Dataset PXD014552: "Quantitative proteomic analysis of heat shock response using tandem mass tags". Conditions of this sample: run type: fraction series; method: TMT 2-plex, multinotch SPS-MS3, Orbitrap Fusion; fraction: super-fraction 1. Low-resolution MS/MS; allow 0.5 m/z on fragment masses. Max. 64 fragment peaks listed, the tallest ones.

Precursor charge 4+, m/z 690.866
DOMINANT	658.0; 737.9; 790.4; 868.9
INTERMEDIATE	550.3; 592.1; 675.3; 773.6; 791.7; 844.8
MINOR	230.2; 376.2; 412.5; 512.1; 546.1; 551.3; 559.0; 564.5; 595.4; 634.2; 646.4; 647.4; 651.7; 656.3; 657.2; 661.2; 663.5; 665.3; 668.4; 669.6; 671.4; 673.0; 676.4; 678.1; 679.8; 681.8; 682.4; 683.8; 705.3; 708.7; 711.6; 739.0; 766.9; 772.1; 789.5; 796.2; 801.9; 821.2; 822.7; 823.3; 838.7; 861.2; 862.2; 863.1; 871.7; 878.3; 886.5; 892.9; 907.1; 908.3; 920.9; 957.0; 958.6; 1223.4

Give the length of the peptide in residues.
Peptide length = 19 residues.

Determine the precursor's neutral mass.
It is 2759.435 Da, since (m/z − 1.00728) × 4 gives that value.

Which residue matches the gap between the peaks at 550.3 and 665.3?
Taking the difference yields 115.0, in agreement with aspartate (D), residue mass 115.0.

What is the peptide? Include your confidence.
(+229.16)-ASGTEDAVRVYAEC(+57.02)K(+229.16)DSSK(+229.16)
P(correct): 99%

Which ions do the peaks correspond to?
376.2 = y(1) +K(+229.16) | 550.3 = y(3) +SS | 665.3 = y(4) +D | 592.1 = y(6) 2+ +C(+57.02)K(+229.16) | 656.3 = y(7) 2+ +E | 773.6 = y(9) 2+ +YA | 658.0 = y(13) 3+ | 791.7 = y(17) 3+ | 675.3 = b(5) | 559.0 = b(9) 2+ | 737.9 = b(16) 3+ | 790.4 = b(6) or b(13) 2+ | 551.3 = y(3) 13C | 676.4 = b(5) 13C